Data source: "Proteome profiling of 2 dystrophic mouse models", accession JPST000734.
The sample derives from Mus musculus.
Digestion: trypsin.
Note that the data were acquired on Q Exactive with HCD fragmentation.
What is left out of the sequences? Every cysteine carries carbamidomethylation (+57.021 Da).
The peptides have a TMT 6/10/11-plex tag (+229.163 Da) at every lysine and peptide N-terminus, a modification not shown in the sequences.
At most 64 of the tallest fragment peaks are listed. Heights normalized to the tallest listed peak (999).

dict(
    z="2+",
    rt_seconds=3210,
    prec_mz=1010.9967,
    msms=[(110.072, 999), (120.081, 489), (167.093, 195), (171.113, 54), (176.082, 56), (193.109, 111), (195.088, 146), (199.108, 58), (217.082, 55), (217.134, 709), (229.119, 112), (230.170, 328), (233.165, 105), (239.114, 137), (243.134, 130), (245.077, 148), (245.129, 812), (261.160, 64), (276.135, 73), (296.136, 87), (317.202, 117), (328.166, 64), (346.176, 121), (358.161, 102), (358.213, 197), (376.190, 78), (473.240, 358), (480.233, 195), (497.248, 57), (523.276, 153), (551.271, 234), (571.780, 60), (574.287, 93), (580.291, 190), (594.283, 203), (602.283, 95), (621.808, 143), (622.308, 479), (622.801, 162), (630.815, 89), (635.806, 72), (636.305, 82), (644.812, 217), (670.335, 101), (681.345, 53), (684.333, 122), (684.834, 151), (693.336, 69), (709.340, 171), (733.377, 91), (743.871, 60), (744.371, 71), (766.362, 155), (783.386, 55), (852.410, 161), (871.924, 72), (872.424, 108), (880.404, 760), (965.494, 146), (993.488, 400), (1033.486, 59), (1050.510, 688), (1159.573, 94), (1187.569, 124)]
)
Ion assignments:
733.377 y(6)
317.202 b(1)
480.233 b(2)
551.271 b(3)
622.308 b(4)
709.340 b(5)
766.362 b(6)
880.404 b(7)
993.488 b(8)
1050.510 b(9)
1187.569 b(10)
594.283 b(10)++
644.812 b(11)++
693.336 b(12)++
243.134 y(2)-H2O
358.161 y(3)-H2O
1033.486 b(9)-NH3
635.806 b(11)-H2O++
636.305 b(11)-NH3++
684.333 b(12)-H2O++
871.924 b(15)-H2O++
523.276 a(3)
681.345 a(5)
852.410 a(7)
965.494 a(8)
1159.573 a(10)
167.093 internal GH-CO
171.113 internal LG
195.088 internal GH
199.108 internal TP
217.082 internal DE-CO
217.134 internal PF-CO
229.119 internal LD
233.165 internal FL-CO
239.114 internal HT
245.077 internal DE
245.129 internal PF
261.160 internal FL
296.136 internal GHT
328.166 internal TPF-H2O
346.176 internal TPF
358.213 internal PFL
376.190 internal FLD
473.240 internal PFLD
602.283 internal PFLDE
110.072 imm(H)
120.081 imm(F)
230.170 tag ion
684.834 b(12)-H2O++ 13C
872.424 b(15)-H2O++ 13C
Proposed sequence: SM(diox)AASGNLGHTPFLDEL
Match confidence: 90%
Modifications: dioxidation on M2 | Elemental formula: C84[13C]4H138N21[15N]O30S | Precursor mass error: +0.7 ppm | Bonds covered: 12 of 16 | Source protein: Cytochrome b-c1 complex subunit 2, mitochondrial (Uqcrc2, Q9DB77) | Taxon: Mus musculus | Observed mass: 2019.979 Da